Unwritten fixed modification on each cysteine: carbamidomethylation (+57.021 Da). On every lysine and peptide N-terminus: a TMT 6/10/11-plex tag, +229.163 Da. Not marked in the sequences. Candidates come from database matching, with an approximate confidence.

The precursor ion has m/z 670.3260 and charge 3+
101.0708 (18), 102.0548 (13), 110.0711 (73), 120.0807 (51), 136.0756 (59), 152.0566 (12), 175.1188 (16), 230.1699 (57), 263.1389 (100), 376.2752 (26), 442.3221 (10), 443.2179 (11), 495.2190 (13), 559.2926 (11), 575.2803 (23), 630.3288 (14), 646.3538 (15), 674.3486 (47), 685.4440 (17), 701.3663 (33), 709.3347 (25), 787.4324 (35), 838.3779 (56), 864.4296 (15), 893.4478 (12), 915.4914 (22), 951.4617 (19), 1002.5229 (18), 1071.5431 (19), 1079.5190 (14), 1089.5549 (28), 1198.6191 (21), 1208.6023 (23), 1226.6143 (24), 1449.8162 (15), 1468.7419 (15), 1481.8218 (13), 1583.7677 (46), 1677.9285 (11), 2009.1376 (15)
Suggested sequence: ACNVLQSSHLEDYPF
Conf.: 99%
Theoretical neutral mass: 2007.9563 Da
Mass error: -0.1 ppm
Matched intensity: 70%
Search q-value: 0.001
Cleavage: one end was not made by the enzyme
Order taken from the database: A1-N3, L10-E11, P14-F15
Assigned peaks: 263.1389 = y2+, 110.0711 = H immonium, 136.0756 = Y immonium, 230.1699 = whole tag, 120.0807 = F immonium, 674.3486 = b4+, 1583.7677 = b12+, 787.4324 = b5+, 1089.5549 = b8+, 709.3347 = y12-NH3++, 1226.6143 = b9+, 1208.6023 = b9-H2O+, 575.2803 = b3+, 915.4914 = b6+, 1198.6191 = a9+, 1071.5431 = b8-H2O+, 1002.5229 = b7+, 101.0708 = Q immonium, 1468.7419 = b11+, 646.3538 = a4+, 102.0548 = E immonium, 495.2190 = y8-H2O++

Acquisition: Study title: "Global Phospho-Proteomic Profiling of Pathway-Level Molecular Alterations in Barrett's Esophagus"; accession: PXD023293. The biological source of the sample is Homo sapiens. Experimental condition: material: esophageal biopsy; multiplexed: Barrett's esophagus, paired adjacent normal and non-Barrett's control biopsies. Digestion protease: trypsin. Spectra from Q Exactive HF-X. The software merged each recognised isotope cluster into one peak at charge 1.